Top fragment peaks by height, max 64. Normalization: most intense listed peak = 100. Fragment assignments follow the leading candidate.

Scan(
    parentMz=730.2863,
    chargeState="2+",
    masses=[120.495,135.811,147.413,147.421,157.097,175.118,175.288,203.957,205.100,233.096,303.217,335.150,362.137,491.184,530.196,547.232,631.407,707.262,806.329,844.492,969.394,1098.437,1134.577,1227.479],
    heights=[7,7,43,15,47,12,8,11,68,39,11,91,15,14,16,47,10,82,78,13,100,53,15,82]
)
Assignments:
* 175.118 = y(1) +R
* 335.150 = y(2) +C(cam)
* 547.232 = y(4) +PD
* 707.262 = y(5) +C(cam)
* 806.329 = y(6) +V
* 969.394 = y(7) +Y
* 1098.437 = y(8) +E
* 1227.479 = y(9) +E
* 233.096 = b(2) +TM
* 362.137 = b(3) +E
* 491.184 = b(4) +E
* 205.100 = a(2)
Candidate peptides:
* TMEEYVC(cam)PDC(cam)R, probability 0.99
Mods: carbamidomethylation on C7 and carbamidomethylation on C10
Elemental formula: C58H90N16O22S3
Theoretical neutral mass: 1458.5578 Da
Precursor mass error: +0.2 ppm
Share of listed intensity explained: 77%
Residues the ladder does not order: T1-M2, P8-D9

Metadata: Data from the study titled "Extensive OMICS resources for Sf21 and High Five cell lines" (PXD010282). Species listed for the study: Spodoptera frugiperda and Trichoplusia ni. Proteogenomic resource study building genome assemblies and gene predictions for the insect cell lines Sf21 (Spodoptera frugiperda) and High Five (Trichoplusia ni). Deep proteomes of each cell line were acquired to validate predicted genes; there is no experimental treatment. Experimental condition: strain: High Five; material: cells; extract: tryptic peptides, high pH reversed-phase prefractionated; method: MaxQuant Andromeda peak list, HCD FTMS. Peptides were produced with trypsin as the protease. Fragments with a clear isotope pattern were recalculated as singly charged ions.